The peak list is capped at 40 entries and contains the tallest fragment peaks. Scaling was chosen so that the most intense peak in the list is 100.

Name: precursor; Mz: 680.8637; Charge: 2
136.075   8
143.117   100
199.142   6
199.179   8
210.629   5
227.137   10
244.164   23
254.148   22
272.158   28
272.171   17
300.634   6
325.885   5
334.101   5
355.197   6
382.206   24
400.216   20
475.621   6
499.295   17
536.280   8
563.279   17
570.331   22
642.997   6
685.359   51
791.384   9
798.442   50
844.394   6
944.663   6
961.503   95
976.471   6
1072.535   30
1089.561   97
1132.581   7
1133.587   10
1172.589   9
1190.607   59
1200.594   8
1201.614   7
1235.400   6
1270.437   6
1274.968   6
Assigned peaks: y2 = 272.17, y5 = 499.30, y6 = 570.33, y7 = 685.36, y8 = 798.44, y9 = 961.50, y11 = 1190.61, b2 = 272.16, b3 = 400.22, b4 = 563.28, b6 = 791.38, b9 = 976.47, y10-H2O(2+) = 536.28, y11-H2O = 1172.59, b2-H2O = 254.15, b3-H2O = 382.21, a1 = 143.12, a2 = 244.16, immonium Y = 136.08
Top candidate: [Carbamidomethyl]-ITQYLDAGGIPR
Estimated confidence: 0.80
Other candidates: something unlisted (0.20)

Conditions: Derived from Homo sapiens. Protein digestion was performed with trypsin. The instrument was Orbitrap Fusion Lumos, and the fragmentation method was HCD.